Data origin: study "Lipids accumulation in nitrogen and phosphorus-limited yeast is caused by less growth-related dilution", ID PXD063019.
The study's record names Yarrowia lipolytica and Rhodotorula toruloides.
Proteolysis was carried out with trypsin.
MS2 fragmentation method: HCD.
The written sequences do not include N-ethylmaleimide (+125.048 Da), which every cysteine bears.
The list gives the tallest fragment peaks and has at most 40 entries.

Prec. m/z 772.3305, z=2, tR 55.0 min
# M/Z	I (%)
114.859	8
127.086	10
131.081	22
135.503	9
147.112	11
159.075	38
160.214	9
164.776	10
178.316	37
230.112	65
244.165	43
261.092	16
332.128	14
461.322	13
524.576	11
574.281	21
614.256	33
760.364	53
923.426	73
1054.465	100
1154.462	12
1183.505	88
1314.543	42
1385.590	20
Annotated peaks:
y1 +K 147.112
y2 +P 244.165
y5 +NSE 574.281
y6 +W 760.364
y7 +Y 923.426
y8 +M 1054.465
y9 +E 1183.505
y10 +M 1314.543
y11 +A 1385.590
b2 +SA 159.075
b3 +A 230.112
a2 131.081
internal AME 332.128
Peptide: SAAMEMYWNSEPK
How sure: 0.99
Competing matches: none found
PTMs: none
Formula: C67H98N16O22S2
Theoretical neutral mass: 1542.6483 Da
Intensity explained: 78%
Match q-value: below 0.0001
Peptide ends: one end was not made by the enzyme